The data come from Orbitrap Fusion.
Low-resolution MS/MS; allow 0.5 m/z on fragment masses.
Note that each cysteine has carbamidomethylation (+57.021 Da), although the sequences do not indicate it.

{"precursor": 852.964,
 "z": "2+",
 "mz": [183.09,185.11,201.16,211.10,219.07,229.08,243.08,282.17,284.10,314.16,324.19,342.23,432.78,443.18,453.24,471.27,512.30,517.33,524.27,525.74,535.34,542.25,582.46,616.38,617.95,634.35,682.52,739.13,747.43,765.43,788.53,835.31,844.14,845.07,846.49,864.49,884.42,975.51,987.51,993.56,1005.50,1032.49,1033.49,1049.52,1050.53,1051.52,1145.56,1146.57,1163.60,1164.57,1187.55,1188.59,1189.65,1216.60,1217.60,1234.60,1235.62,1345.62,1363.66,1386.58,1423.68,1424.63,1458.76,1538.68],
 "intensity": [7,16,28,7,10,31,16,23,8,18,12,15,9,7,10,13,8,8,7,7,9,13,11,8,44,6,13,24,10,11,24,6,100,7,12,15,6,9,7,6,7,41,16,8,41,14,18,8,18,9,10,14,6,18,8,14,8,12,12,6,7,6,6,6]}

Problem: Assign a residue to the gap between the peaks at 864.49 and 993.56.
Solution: For a gap of 129.07, the match is glutamate (E), with residue mass 129.04.

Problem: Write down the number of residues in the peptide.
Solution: Residues: 15.

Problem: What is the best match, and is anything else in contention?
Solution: EVLEALGEVMVSR[Label:13C(6)15N(4)]PR[Label:13C(6)15N(4)]
Probability: 0.99

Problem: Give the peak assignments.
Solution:
185.11: y1+
201.16: a2+
211.10: b2-H2O+
229.08: b2+
282.17: y2+
314.16: a3+
324.19: b3-H2O+
342.23: b3+
432.78: y7++
443.18: a4+
453.24: b4-H2O+
471.27: b4+
517.33: y4-H2O+
524.27: b5-H2O+
525.74: y9++
535.34: y4+
542.25: b5+
582.46: y10++
616.38: y5-H2O+
617.95: y11++
634.35: y5+
682.52: y12++
739.13: y13++
747.43: y6-H2O+
765.43: y6+
788.53: y14++
844.14: p-H2O++
846.49: y7-H2O+
864.49: y7+
975.51: y8-H2O+
993.56: y8+
1032.49: y9-H2O+
1050.53: y9+
1051.52: y9+ isotope
1145.56: y10-H2O+
1163.60: y10+
1164.57: y10+ isotope
1216.60: y11-H2O+
1234.60: y11+
1235.62: y11+ isotope
1345.62: y12-H2O+
1363.66: y12+
1423.68: b13+
1424.63: b13+ isotope
1458.76: y13-H2O+

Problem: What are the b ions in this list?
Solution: b2, b3, b4, b5 and b13.

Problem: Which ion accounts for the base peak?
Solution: mz=844.14; ion=p-H2O++; description=the whole peptide after loss of water

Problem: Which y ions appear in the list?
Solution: y1, y2, y4, y5, y6, y7, y8, y9, y10, y11, y12, y13 and y14.